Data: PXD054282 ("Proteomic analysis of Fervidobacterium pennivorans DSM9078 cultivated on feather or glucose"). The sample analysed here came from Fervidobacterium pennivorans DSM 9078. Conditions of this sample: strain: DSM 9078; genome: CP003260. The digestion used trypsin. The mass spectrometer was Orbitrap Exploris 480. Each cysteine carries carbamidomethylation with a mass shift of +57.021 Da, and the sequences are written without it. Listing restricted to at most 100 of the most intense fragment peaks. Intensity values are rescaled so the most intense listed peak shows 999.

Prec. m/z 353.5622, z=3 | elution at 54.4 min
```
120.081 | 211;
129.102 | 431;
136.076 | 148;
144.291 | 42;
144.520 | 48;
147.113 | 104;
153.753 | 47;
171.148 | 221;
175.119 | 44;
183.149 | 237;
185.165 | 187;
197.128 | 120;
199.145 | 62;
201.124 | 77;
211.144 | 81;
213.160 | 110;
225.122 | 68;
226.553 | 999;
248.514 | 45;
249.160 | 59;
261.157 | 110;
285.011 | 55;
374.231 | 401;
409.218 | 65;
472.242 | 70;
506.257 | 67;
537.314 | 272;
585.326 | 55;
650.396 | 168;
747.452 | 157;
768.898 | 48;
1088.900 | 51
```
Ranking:
  IVVPIFSRK 0.99
Modifications: none; Molecular formula: C51H87N13O11; Precursor error: -0.0 ppm; Intensity explained: 42%; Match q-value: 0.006; Protein: Uncharacterized protein (Ferpe_1333, H9UD17); Protein positions: 322-330; Organism: Fervidobacterium pennivorans; Measured neutral mass: 1057.665 Da
Fragment ions:
| m/z | ion |
|---|---|
| 120.081 | immonium F |
| 129.102 | y1-H2O |
| 147.113 | y1 |
| 185.165 | a2 |
| 213.160 | b2 |
| 374.231 | y6^2 |
| 537.314 | y4 |
| 650.396 | y5 |
| 747.452 | y6 |